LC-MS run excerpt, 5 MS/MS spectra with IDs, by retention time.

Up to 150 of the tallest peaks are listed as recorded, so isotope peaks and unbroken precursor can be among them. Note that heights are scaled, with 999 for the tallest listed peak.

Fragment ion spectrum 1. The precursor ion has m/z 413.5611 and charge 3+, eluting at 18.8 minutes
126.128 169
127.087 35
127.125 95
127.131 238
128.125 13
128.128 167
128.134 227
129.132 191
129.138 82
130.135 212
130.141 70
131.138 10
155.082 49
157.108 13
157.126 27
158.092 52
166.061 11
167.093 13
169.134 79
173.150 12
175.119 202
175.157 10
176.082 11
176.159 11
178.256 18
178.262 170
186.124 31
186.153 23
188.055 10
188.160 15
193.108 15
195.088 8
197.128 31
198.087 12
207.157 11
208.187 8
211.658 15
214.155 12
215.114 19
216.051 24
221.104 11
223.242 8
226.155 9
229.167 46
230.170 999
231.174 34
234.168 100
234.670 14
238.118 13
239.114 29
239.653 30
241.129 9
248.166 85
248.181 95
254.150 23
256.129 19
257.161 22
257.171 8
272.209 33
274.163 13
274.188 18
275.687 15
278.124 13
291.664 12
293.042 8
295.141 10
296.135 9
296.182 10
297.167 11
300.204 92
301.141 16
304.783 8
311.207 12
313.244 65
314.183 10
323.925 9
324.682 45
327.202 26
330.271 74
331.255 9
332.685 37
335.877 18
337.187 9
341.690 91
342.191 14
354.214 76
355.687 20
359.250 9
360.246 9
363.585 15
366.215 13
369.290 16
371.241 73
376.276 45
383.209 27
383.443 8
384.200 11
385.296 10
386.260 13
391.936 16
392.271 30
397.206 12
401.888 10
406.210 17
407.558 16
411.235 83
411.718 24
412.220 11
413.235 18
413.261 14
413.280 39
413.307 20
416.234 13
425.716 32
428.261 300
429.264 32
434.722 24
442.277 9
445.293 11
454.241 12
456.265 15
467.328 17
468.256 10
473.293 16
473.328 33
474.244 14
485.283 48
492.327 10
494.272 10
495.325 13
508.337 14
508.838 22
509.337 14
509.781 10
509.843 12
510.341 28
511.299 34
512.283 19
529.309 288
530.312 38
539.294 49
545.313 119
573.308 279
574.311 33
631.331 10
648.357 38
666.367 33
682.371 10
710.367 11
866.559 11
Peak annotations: 126.128: tag reporter; 127.125: tag reporter; 127.131: tag reporter; 128.125: tag reporter; 128.128: tag reporter; 128.134: tag reporter; 129.132: tag reporter; 129.138: tag reporter; 130.135: tag reporter; 130.141: tag reporter; 131.138: tag reporter; 157.108: y1-18; 158.092: y1-17; 175.119: y1; 186.124: y3(2+); 230.170: whole tag; 231.174: whole tag isotope; 238.118: int(TGP-18); 254.150: int(GPV); 256.129: int(TGP); 257.161: y2-17; 274.188: y2; 278.124: int(HTG-18); 296.135: int(HTG); 324.682: y6-18(2+); 354.214: y3-17; 355.687: b3(2+); 371.241: y3; 397.206: b4-18(2+); 406.210: b4(2+); 407.558: p-18(3+); 411.235: y4-17; 425.716: b5-18(2+); 428.261: y4; 429.264: y4 isotope; 434.722: b5(2+); 474.244: b6-18(2+); 511.299: y5-18; 512.283: y5-17; 529.309: y5; 530.312: y5 isotope; 545.313: a2; 573.308: b2; 574.311: b2 isotope; 648.357: y6-18; 666.367: y6; 682.371: a3; 710.367: b3
Proposed sequence: [+229.1629]-DK[+100.0160]HTGPVR
Conf.: 0.90
Alternatives: none
Elemental formula: C50[13C]4H88N15[15N]O17
Precursor error: -0.3 ppm
Bond coverage: 6 of 7
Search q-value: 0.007

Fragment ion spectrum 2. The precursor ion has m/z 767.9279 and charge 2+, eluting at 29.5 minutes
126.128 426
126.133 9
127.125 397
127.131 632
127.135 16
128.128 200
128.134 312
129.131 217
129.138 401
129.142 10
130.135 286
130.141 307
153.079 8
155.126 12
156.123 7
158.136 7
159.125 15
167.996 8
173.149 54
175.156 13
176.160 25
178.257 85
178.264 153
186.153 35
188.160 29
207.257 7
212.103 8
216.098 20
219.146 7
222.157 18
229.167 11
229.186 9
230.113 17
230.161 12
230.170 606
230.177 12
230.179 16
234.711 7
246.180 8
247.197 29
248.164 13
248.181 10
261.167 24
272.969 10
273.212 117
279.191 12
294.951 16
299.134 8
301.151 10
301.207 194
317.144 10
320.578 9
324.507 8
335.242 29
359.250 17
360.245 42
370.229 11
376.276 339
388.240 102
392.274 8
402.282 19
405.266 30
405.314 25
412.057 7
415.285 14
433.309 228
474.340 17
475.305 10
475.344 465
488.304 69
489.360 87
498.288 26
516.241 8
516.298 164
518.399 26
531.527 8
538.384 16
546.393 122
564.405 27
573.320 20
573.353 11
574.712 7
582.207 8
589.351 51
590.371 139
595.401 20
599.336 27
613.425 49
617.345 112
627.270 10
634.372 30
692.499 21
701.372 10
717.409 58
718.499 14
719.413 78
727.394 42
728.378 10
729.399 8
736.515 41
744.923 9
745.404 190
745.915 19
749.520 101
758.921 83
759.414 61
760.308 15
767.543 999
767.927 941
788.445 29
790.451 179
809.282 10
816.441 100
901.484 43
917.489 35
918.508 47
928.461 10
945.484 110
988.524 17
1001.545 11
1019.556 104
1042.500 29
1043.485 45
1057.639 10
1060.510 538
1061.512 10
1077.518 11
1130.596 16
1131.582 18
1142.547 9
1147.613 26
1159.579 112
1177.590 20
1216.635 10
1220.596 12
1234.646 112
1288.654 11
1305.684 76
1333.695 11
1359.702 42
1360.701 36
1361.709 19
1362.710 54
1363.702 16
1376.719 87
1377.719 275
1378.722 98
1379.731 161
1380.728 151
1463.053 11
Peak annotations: 126.128: tag reporter; 126.133: tag reporter; 127.125: tag reporter; 127.131: tag reporter; 127.135: tag reporter; 128.128: tag reporter; 128.134: tag reporter; 129.131: tag reporter; 129.138: tag reporter; 129.142: tag reporter; 130.135: tag reporter; 130.141: tag reporter; 212.103: int(QT-18); 216.098: int(SQ); 230.113: int(QT); 230.170: whole tag; 273.212: a1; 299.134: int(SQT-18); 301.151: int(TQA); 301.207: b1; 317.144: int(SQT); 359.250: y1-17; 360.245: a2; 370.229: b2-18; 376.276: y1; 388.240: b2; 475.344: y2; 488.304: a3; 498.288: b3-18; 516.298: b3; 589.351: a4; 590.371: y3; 599.336: b4-18; 617.345: b4; 717.409: a5; 719.413: y4; 727.394: b5-18; 728.378: b5-17; 745.404: b5; 758.921: p-18(2+); 759.414: p-17(2+); 767.927: p(2+); 788.445: a6; 790.451: y5; 816.441: b6; 901.484: y6-17; 917.489: a7; 918.508: y6; 928.461: b7-17; 945.484: b7; 1001.545: y7-18; 1019.556: y7; 1042.500: b8-18; 1043.485: b8-17; 1060.510: b8; 1061.512: b8 isotope; 1130.596: y8-17; 1131.582: a9; 1142.547: b9-17; 1147.613: y8; 1159.579: b9; 1216.635: y9-18; 1234.646: y9
Proposed sequence: [+229.1629]-ASQTQAEDVK[+229.1629]
Conf.: 0.99
Alternatives: none
Elemental formula: C59[13C]8H113N15[15N]2O23
Precursor error: +0.5 ppm
Bond coverage: 9 of 9
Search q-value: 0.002
Specificity: one end was not made by the enzyme

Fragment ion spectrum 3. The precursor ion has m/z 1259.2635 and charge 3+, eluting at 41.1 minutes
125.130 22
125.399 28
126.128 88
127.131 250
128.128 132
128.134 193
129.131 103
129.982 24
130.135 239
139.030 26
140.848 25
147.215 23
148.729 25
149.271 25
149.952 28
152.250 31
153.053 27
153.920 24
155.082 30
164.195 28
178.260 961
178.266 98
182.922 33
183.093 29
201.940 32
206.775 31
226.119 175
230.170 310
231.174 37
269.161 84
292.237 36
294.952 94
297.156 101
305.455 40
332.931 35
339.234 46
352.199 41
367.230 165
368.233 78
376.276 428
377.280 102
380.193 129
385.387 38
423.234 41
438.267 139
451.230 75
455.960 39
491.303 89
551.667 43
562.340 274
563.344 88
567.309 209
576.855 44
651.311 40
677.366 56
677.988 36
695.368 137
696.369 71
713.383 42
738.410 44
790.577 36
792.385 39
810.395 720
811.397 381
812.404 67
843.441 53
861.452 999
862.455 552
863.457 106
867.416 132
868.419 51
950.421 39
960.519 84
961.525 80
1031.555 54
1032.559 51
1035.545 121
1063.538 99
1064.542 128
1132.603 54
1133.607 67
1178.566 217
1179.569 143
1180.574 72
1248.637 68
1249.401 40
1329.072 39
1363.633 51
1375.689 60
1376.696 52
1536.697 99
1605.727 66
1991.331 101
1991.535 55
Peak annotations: 126.128: tag reporter; 127.131: tag reporter; 128.128: tag reporter; 128.134: tag reporter; 129.131: tag reporter; 130.135: tag reporter; 155.082: int(GP); 226.119: int(PQ); 230.170: whole tag; 231.174: whole tag isotope; 297.156: int(PQA); 339.234: a1; 367.230: b1; 368.233: b1 isotope; 376.276: y1; 377.280: y1 isotope; 380.193: int(PGPQ); 438.267: b2; 451.230: int(PGPQA); 491.303: y2; 562.340: y3; 563.344: y3 isotope; 567.309: b3; 677.366: y4; 695.368: b4; 696.369: b4 isotope; 792.385: b5-18; 810.395: b5; 811.397: b5 isotope; 812.404: b5 2nd isotope; 843.441: y6-18; 861.452: y6; 862.455: y6 isotope; 863.457: y6 2nd isotope; 867.416: b6; 868.419: b6 isotope; 960.519: y7; 961.525: y7 isotope; 1031.555: y8; 1032.559: y8 isotope; 1035.545: a8; 1063.538: b8; 1064.542: b8 isotope; 1132.603: y9; 1133.607: y9 isotope; 1178.566: b9; 1179.569: b9 isotope; 1180.574: b9 2nd isotope; 1363.633: b11; 1375.689: y12; 1376.696: y12 isotope
Proposed sequence: [+229.1629]-HAEQN[+0.9840]GPVDGQGDSPGPQAAEQGADTAVPSDADK[+229.1629]
Conf.: 0.99
Alternatives: none
Elemental formula: C150[13C]8H245N43[15N]2O62
Precursor error: +2.0 ppm
Bond coverage: 18 of 33
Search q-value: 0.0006

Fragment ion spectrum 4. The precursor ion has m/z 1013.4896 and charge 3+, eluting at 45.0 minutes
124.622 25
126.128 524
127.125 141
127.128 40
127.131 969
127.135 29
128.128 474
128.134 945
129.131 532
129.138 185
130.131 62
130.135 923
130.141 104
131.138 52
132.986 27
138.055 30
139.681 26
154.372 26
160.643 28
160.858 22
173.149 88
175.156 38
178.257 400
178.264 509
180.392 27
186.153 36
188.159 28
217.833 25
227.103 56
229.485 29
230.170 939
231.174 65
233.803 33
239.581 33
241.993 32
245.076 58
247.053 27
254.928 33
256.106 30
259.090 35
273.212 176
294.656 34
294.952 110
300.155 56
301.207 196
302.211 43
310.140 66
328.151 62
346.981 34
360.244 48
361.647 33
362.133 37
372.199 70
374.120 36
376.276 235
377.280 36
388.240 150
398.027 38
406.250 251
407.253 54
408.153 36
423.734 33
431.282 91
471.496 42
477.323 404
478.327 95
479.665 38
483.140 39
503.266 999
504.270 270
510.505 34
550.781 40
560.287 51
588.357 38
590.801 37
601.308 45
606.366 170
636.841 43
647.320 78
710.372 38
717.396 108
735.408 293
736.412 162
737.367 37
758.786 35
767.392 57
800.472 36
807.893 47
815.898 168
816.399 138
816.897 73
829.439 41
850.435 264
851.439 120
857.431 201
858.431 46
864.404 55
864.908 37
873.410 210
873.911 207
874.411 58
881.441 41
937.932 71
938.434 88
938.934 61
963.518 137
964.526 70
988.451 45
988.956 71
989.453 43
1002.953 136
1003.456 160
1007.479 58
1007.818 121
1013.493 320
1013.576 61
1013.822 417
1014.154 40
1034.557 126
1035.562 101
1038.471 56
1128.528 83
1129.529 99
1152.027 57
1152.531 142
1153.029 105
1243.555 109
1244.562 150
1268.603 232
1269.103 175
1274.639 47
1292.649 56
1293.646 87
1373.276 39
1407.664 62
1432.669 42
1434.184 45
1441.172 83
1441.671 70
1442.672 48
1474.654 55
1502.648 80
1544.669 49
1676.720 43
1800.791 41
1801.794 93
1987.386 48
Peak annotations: 126.128: tag reporter; 127.125: tag reporter; 127.128: tag reporter; 127.131: tag reporter; 127.135: tag reporter; 128.128: tag reporter; 128.134: tag reporter; 129.131: tag reporter; 129.138: tag reporter; 130.131: tag reporter; 130.135: tag reporter; 130.141: tag reporter; 131.138: tag reporter; 227.103: int(PE); 230.170: whole tag; 231.174: whole tag isotope; 245.076: int(DE); 259.090: int(EE); 273.212: a1; 300.155: int(ALD); 301.207: b1; 302.211: b1 isotope; 310.140: int(PET-18); 328.151: int(PET); 360.244: a2; 372.199: int(GSAR); 374.120: int(DEE); 376.276: y1; 377.280: y1 isotope; 388.240: b2; 477.323: y2; 478.327: y2 isotope; 503.266: b3; 504.270: b3 isotope; 550.781: b9(2+); 560.287: b4; 588.357: y3-18; 601.308: b10(2+); 606.366: y3; 647.320: b5; 717.396: y4-18; 735.408: y4; 736.412: y4 isotope; 815.898: b14(2+); 816.399: b14(2+) isotope; 816.897: b14(2+) 2nd isotope; 850.435: y5; 851.439: y5 isotope; 857.431: b7-17; 858.431: b7-17 isotope; 864.404: b15-18(2+); 864.908: b15-18(2+) isotope; 873.410: b15(2+); 873.911: b15(2+) isotope; 874.411: b15(2+) 2nd isotope; 937.932: b16(2+); 938.434: b16(2+) isotope; 938.934: b16(2+) 2nd isotope; 963.518: y6; 964.526: y6 isotope; 1007.479: p-17(3+); 1007.818: p-17(3+) isotope; 1034.557: y7; 1035.562: y7 isotope; 1152.027: b20(2+); 1152.531: b20(2+) isotope; 1153.029: b20(2+) 2nd isotope; 1274.639: y9-18; 1292.649: y9; 1293.646: y9 isotope; 1407.664: y10
Proposed sequence: [+229.1629]-ASN[+0.9840]GSARPETVTNDDEEALDEETK[+229.1629] selected as M+1
Conf.: 0.90
Alternatives: none
Elemental formula: C118[13C]8H203N31[15N]2O53
Bond coverage: 17 of 23

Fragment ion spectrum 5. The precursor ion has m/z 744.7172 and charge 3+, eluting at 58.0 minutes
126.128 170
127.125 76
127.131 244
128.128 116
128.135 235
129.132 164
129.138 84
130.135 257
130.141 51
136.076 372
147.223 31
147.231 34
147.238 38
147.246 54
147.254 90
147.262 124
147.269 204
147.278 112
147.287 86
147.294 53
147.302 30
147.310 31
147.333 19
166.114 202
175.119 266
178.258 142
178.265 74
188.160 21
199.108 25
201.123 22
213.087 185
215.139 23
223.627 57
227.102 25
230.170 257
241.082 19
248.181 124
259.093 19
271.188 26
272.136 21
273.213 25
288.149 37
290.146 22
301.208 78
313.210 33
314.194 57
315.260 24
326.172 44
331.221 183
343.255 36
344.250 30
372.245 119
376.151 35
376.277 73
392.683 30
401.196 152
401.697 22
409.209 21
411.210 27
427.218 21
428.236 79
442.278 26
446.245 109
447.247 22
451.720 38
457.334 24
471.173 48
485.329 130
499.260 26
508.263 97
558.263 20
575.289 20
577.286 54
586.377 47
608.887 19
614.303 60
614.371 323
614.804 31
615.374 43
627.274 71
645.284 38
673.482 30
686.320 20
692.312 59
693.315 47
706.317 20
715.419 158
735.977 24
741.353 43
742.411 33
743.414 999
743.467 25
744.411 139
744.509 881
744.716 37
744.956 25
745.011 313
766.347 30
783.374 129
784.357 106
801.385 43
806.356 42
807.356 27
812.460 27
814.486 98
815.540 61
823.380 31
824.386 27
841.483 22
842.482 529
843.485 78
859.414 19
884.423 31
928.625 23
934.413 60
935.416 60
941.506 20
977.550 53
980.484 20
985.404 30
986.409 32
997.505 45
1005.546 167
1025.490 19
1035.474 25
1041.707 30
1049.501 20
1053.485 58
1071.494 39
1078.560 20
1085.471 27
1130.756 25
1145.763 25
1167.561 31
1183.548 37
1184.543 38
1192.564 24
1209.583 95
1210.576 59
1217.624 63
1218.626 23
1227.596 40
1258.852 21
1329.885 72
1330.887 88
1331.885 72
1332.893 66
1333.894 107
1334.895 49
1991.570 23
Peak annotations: 126.128: tag reporter; 127.125: tag reporter; 127.131: tag reporter; 128.128: tag reporter; 128.135: tag reporter; 129.132: tag reporter; 129.138: tag reporter; 130.135: tag reporter; 130.141: tag reporter; 136.076: Imm-Y; 166.114: y2(2+); 175.119: y1; 199.108: int(TP); 213.087: int(PD); 215.139: int(LT); 223.627: y3(2+); 227.102: int(PE); 230.170: whole tag; 241.082: int(EE-18); 259.093: int(EE); 272.136: int(N[+0.9840]R); 273.213: a1; 288.149: y4(2+); 301.208: b1; 313.210: y2-18; 314.194: y2-17; 326.172: int(PDL); 331.221: y2; 344.250: a2; 372.245: b2; 376.151: int(YPD); 392.683: y6-17(2+); 401.196: y6(2+); 401.697: y6(2+) isotope; 427.218: int(PDLT); 428.236: y3-18; 446.245: y3; 447.247: y3 isotope; 451.720: y7(2+); 457.334: a3; 471.173: int(PEEN[+0.9840]); 485.329: b3; 499.260: y8-18(2+); 508.263: y8(2+); 558.263: y4-17; 575.289: y4; 586.377: a4; 614.303: y10(2+); 614.371: b4; 614.804: y10(2+) isotope; 615.374: b4 isotope; 627.274: int(PEEN[+0.9840]R); 686.320: y5-18; 744.716: p(3+); 783.374: y6-18; 784.357: y6-17; 801.385: y6; 814.486: a6; 842.482: b6; 843.485: b6 isotope; 884.423: y7-18; 977.550: a7; 997.505: y8-18; 1005.546: b7; 1209.583: y10-18; 1210.576: y10-18 isotope; 1217.624: b9; 1218.626: b9 isotope; 1227.596: y10
Proposed sequence: [+229.1629]-AALEEVYPDLTPEEN[+0.9840]RR
Conf.: 0.99
Alternatives: none
Elemental formula: C94[13C]4H155N24[15N]O34
Precursor error: +1.1 ppm
Bond coverage: 13 of 16
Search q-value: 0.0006

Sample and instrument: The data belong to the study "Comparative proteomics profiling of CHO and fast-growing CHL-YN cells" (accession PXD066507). Species of origin: Cricetulus griseus. RIPA lysis, DTT/iodoacetamide, SP3 cleanup, on-bead trypsin digestion, TMT10plex labelling, pooling, basic reversed-phase fractionation into 24 fractions; nanoLC C18 90 min gradient, Orbitrap Fusion Lumos, data-dependent top-15 HCD MS2. Experimental condition: tmt channels: CHO-K1-IgG cells, CHL-YN-IgG cells, lung tissue (triplicates); fraction: 23. Enzyme used for proteolysis: trypsin. Note that the data were acquired on Orbitrap Fusion Lumos with HCD fragmentation.